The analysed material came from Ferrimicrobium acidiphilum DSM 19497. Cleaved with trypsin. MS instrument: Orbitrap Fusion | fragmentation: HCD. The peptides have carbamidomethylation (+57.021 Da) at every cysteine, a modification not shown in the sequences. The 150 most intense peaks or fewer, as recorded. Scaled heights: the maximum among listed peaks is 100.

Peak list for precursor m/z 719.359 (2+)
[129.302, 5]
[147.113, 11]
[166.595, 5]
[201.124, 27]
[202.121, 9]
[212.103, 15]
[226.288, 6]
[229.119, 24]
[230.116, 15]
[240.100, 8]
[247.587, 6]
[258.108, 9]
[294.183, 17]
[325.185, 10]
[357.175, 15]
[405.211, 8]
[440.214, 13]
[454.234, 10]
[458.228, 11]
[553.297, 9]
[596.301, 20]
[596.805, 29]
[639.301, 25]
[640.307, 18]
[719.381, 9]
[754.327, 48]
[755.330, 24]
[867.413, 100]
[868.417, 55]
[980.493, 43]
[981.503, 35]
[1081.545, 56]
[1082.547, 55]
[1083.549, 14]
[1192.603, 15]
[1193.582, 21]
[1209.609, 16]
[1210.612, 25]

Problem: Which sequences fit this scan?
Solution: VQ(deam)QTILDSEEFK
Conf.: near certain

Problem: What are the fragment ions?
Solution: 147.113 [y1]; 294.183 [y2]; 639.301 [y5]; 754.327 [y6]; 867.413 [y7]; 980.493 [y8]; 1081.545 [y9]; 1209.609 [y10]; 229.119 [b2]; 357.175 [b3]; 458.228 [b4]; 405.211 [y3-H2O]; 596.301 [y10-H2O 2+]; 440.214 [b4-H2O]; 553.297 [b5-H2O]; 201.124 [a2]; 202.121 [internal QT-CO]; 212.103 [internal QT-H2O]; 230.116 [internal QT]; 258.108 [internal Q(deam)Q]; 596.805 [y10-H2O 2+ 13C]; 640.307 [y5 13C]; 755.330 [y6 13C]; 868.417 [y7 13C]; 981.503 [y8 13C]; 1082.547 [y9 13C]; 1083.549 [y9 13C2]